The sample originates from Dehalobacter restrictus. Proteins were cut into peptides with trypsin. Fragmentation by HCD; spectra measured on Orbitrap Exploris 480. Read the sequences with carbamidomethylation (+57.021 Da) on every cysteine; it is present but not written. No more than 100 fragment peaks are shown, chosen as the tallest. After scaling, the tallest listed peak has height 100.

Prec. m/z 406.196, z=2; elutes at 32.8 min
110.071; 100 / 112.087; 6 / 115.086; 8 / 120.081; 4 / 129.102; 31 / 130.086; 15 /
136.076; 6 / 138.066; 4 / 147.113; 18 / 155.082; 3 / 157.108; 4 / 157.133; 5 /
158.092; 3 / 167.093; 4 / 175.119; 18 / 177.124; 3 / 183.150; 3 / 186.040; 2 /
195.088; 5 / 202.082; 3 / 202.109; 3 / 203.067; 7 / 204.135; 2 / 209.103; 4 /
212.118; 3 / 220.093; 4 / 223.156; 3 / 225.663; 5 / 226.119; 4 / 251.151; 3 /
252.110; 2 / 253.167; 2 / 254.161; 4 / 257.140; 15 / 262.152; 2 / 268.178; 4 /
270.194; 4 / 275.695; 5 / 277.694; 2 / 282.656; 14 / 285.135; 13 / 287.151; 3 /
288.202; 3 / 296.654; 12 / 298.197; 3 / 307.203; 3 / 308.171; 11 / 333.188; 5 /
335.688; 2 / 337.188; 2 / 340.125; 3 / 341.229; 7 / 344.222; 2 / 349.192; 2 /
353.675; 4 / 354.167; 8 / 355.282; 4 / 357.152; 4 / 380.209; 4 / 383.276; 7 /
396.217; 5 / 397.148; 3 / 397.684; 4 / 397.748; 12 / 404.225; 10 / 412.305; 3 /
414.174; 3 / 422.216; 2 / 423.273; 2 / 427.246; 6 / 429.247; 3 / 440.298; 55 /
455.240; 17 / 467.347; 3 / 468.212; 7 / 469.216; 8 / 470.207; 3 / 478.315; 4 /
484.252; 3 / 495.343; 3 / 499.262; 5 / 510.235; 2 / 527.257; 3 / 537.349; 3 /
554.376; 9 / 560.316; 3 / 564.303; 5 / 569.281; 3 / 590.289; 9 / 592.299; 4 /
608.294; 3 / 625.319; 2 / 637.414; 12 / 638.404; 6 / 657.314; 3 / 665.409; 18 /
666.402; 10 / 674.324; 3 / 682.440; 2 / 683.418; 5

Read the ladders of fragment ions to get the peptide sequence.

Neutral precursor mass: 810.377 Da, from m/z 406.196 at charge 2+.

y-ion series, C-terminus onward, starting at 19.018 (water plus a proton):
y2 220.093: +201.075 = maybe N + S; order not shown
y3 357.152: +137.059 = H
y4 414.174: +57.022 = G
y5 527.257: +113.083 = L/I
y6 674.324: +147.067 = F
How far from the last y ion to MH+? 137.06 = H

b series, read from the N-terminus, beginning at a proton (1.007):
b2 285.135: +284.128 = maybe F + H; order not shown
b4 455.240: +170.105 = maybe A + V, or G + L/I; order not shown
b5 592.299: +137.059 = H
Subtracting water and the last b ion from MH+: 201.08 = maybe N + S; order not shown

Reading, N- to C-terminus: HFLGH[201.075] (unresolved stretches are given as masses). Mass does not tell L from I, so L stands for either.

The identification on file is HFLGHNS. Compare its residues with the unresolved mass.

- NS: calculated 201.075, observed 201.075
The peptide's calculated mass is 810.377 Da.

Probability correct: 0.99
Explained peaks: 110.071 imm. H | 120.081 imm. F | 202.082 y2-H2O | 203.067 y2-NH3 | 220.093 y2 | 257.140 a2 | 285.135 b2 | 296.654 b5^2+ | 308.171 int(LGH) | 340.125 y3-NH3 | 353.675 b6^2+ | 357.152 y3 | 380.209 b3-H2O | 397.148 y4-NH3 | 397.684 prec-NH3^2+ | 414.174 y4 | 422.216 int(LGHN) | 427.246 a4 | 455.240 b4 | 510.235 y5-NH3 | 527.257 y5 | 564.303 a5 | 592.299 b5 | 674.324 y6
Probably co-isolated: RILGPQK, charge 2, m/z 406.26; its peaks: 147.113 y1 | 270.194 b2 | 383.276 b3 | 429.247 y4 | 440.298 b4 | 537.349 b5 | 665.409 b6